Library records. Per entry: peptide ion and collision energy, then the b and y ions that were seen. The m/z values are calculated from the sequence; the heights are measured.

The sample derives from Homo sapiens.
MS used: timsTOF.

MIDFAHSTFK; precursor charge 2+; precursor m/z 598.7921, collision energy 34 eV
245.132 145 b2
294.181 722 y2
360.159 547 b3
395.229 145 y3
482.261 308 y4
578.264 283 b5
619.320 126 y5
690.357 459 y6
715.323 163 b6
837.425 69 y7
952.452 999 y8
1065.536 132 y9

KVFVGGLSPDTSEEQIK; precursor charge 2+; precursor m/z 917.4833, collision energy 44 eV
375.239 389 b3
474.307 530 b4
517.298 654 y4
531.329 919 b5
646.341 955 y5
701.434 362 b7
733.373 999 y6
788.466 362 b8
834.420 495 y7
1000.546 80 b10
1046.500 389 y9
1101.594 398 b11
1133.532 610 y10
1246.616 336 y11
1303.638 195 y12
1317.668 168 b13
1360.659 97 y13
1459.728 195 y14
1574.770 248 b15

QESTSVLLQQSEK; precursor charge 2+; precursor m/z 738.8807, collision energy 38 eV
258.108 461 b2
345.140 140 b3
363.187 783 y3
491.246 380 y4
533.220 240 b5
619.305 707 y5
632.289 427 b6
732.389 508 y6
745.373 526 b7
845.473 999 y7
858.457 199 b8
944.541 175 y8
1031.573 368 y9
1132.621 169 y10
1219.653 345 y11
1348.695 193 y12

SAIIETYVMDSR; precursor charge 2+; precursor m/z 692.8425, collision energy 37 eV
262.151 754 y2
272.160 593 b3
377.178 406 y3
385.245 483 b4
508.218 483 y4
514.287 525 b5
607.287 508 y5
770.350 660 y6
871.398 999 y7
1000.440 76 y8
1113.525 76 y9

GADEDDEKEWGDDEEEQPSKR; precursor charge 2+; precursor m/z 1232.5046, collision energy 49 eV
487.299 692 y4
488.162 999 b5
744.400 613 y6
873.442 218 y7
989.369 574 b9
1232.470 623 b11
1232.539 247 y10

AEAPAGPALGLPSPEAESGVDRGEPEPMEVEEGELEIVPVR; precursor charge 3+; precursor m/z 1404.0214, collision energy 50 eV
497.235 543 b6
665.325 367 b8
778.409 514 b9
1011.583 999 y9
1147.570 911 y20²⁺
1600.240 558 b32²⁺

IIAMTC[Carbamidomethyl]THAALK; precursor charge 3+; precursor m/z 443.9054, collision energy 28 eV
260.197 929 y2
400.708 871 y7²⁺
451.232 999 y8²⁺
516.752 523 y9²⁺
539.330 349 y5
552.270 918 y10²⁺
640.378 825 y6
800.408 779 y7
901.456 232 y8
1032.496 430 y9
1103.534 232 y10

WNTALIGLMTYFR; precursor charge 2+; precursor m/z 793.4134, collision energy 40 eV
301.130 443 b2
402.177 169 b3
473.214 654 b4
485.251 338 y3
586.298 802 y4
699.382 605 b6
717.339 478 y5
830.423 267 y6
887.444 549 y7
1000.528 999 y8
1113.613 668 y9
1184.650 155 y10
1285.697 619 y11

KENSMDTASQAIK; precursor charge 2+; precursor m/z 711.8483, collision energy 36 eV
459.220 87 b4
459.293 679 y4
546.325 398 y5
590.260 747 b5
617.362 524 y6
705.287 155 b6
718.409 999 y7
806.335 572 b7
833.436 679 y8
877.372 592 b8
964.404 466 b9
964.477 87 y9
1163.500 446 b11
1165.552 582 y11
1276.584 466 b12
1294.594 204 y12

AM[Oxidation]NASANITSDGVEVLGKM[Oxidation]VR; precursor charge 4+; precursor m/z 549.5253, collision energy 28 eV
303.673 999 y5²⁺
421.223 760 y3
549.318 204 y4
606.339 818 y5
719.423 114 y6
1062.525 658 y20²⁺

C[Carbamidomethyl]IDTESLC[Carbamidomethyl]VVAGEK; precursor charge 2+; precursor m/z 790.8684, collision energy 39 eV
333.177 486 y3
389.149 467 b3
404.214 504 y4
490.197 687 b4
503.282 522 y5
602.351 596 y6
619.239 458 b5
762.381 165 y7
875.466 687 y8
962.498 605 y9
1078.454 999 b9
1091.540 192 y10
1192.588 980 y11
1307.615 192 y12

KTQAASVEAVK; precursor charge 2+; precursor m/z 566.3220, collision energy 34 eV
246.181 335 y2
317.218 620 y3
429.246 532 b4
446.261 66 y4
500.283 460 b5
545.329 919 y5
587.315 474 b6
632.361 401 y6
686.383 744 b7
703.398 999 y7
774.436 685 y8
815.426 445 b8
886.463 642 b9
902.494 379 y9
985.531 241 b10
1003.542 496 y10